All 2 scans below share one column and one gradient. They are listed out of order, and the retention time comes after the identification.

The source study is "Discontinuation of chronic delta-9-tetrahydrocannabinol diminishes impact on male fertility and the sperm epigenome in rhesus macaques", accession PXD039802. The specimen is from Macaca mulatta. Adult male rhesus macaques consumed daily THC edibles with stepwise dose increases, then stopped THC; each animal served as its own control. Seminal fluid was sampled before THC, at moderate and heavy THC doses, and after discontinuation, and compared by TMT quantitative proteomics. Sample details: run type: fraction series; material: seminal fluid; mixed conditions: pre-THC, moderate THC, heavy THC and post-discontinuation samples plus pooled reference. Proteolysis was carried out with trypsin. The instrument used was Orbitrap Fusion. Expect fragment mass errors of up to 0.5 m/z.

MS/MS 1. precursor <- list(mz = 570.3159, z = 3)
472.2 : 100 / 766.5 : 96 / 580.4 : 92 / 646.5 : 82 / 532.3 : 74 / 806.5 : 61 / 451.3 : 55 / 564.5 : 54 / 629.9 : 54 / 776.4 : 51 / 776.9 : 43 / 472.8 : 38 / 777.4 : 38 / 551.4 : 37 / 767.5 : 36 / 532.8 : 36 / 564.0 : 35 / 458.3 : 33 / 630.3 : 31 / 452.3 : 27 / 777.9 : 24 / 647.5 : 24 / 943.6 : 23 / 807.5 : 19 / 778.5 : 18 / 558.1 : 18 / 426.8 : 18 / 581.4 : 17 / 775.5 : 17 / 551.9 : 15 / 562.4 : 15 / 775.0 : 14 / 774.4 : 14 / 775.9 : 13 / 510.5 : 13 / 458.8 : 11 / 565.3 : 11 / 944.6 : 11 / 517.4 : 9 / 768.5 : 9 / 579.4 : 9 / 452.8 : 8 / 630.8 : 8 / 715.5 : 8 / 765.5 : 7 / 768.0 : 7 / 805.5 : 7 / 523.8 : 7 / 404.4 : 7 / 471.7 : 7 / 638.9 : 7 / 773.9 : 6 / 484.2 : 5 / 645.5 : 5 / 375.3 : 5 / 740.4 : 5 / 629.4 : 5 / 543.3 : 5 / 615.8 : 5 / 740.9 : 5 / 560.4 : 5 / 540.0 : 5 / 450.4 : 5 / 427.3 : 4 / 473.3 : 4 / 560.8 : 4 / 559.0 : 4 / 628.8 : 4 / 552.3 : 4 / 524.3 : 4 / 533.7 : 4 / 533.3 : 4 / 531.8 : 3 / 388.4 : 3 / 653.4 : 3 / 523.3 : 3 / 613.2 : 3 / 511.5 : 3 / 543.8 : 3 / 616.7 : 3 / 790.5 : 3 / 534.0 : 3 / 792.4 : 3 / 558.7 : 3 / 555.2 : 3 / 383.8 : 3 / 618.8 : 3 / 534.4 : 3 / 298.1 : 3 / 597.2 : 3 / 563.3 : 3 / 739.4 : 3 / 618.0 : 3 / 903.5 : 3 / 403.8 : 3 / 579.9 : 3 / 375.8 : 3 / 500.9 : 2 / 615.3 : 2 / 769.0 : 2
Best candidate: (tmtpro)-VLEC(cam)HWEK(tmtpro) (near certain, 99%)
Annotation: 404.4 b1, 451.3 y1, 472.2 b5 2+, 517.4 b2, 532.3 y5 2+, 562.4 y2-H2O, 564.5 parent-H2O 3+, 580.4 y2, 581.4 y2 isotope, 629.9 b7 2+, 646.5 b3, 647.5 b3 isotope, 653.4 y7 2+, 766.5 y3, 767.5 y3 isotope, 806.5 b4, 807.5 b4 isotope, 903.5 y4, 943.6 b5, 944.6 b5 isotope
Recorded at 66.1 min

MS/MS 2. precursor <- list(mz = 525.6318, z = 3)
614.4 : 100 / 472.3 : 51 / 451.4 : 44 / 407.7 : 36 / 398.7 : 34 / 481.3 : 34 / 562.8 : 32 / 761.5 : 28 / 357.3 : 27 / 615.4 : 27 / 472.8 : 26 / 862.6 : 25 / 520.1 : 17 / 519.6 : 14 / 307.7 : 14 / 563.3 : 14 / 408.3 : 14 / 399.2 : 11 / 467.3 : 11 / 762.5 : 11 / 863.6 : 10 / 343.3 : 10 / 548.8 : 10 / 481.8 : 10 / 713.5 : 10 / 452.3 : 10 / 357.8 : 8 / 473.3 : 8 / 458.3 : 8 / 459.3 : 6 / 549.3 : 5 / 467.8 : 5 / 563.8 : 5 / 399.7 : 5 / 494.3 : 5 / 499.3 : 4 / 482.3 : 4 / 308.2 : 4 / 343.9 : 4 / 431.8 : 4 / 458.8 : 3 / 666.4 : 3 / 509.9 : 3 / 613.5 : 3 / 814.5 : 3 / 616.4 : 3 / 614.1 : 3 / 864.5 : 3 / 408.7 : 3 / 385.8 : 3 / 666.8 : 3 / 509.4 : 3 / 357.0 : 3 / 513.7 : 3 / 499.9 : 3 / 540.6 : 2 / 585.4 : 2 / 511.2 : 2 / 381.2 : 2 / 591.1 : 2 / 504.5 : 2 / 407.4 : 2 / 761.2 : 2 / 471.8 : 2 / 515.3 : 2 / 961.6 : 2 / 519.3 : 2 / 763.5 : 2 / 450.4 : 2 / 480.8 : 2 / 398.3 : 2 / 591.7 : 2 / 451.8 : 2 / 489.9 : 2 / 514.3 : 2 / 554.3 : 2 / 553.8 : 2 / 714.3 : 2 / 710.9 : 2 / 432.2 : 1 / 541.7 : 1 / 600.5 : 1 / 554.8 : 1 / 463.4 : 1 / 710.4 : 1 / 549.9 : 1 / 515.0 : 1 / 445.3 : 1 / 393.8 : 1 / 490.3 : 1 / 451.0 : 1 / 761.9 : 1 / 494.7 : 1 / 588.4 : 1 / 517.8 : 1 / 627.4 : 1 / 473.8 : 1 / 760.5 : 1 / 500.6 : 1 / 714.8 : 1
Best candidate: (tmtpro)-GHDVTFYK(tmtpro) (near certain, 98%)
Annotation: 307.7 b3 2+ or y2 2+, 357.3 b4 2+, 398.7 b5-H2O 2+, 407.7 b5 2+, 451.4 y1, 472.3 b6-H2O 2+ or y5-H2O 2+, 481.3 y5 2+ or b6 2+, 499.3 b2, 562.8 b7 2+, 614.4 y2, 615.4 y2 isotope, 713.5 b4, 714.3 b4 isotope, 761.5 y3, 814.5 b5, 862.6 y4, 863.6 y4 isotope
Recorded at 53.8 min